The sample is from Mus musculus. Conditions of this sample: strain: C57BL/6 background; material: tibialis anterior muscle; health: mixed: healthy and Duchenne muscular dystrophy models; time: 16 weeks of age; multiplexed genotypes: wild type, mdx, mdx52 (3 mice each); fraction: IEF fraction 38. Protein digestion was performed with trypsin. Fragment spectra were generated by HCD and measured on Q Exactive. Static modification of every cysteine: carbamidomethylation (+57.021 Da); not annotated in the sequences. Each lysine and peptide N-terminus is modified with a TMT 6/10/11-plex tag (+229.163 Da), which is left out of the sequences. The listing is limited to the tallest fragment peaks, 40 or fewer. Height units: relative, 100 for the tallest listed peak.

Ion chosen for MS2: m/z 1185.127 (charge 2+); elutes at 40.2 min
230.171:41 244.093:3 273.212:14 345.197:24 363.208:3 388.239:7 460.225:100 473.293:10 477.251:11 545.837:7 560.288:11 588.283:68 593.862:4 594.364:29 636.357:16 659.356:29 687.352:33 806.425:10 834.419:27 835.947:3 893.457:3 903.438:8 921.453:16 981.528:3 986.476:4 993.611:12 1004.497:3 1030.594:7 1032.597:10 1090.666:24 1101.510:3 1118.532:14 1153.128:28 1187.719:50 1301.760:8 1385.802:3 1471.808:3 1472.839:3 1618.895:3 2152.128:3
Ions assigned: 473.29 -> y_2 +D(-h2o)K; 636.36 -> y_3 +Y; 993.61 -> y_4 +K; 1090.67 -> y_5 +P; 1187.72 -> y_6 +P; 1301.76 -> y_7 +N; 345.20 -> b_1 +D; 460.23 -> b_2 +D; 588.28 -> b_3 +Q; 687.35 -> b_4 +V; 834.42 -> b_5 +F; 921.45 -> b_6 +S; 1618.90 -> y_10-CH4SO; 903.44 -> b_6-H2O; 1118.53 -> b_8-CH4SO; 560.29 -> a_3; 659.36 -> a_4; 806.43 -> a_5; 893.46 -> a_6; 1153.13 -> precursor-CH4SO^2; 244.09 -> internal DQ; 230.17 -> cleaved tag
First choice: DDQVFSM(ox)NPPKYD(-h2o)K, fairly high
Chemical formula: C98[13C]12H168N21[15N]3O31S; Calculated monoisotopic mass: 2368.2342 Da; Cleavages seen: 12 of 13; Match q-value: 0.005; From protein: Myosin-4 (Myh4, Q5SX39); Residues: 74-87; Order taken from the database: D13-K14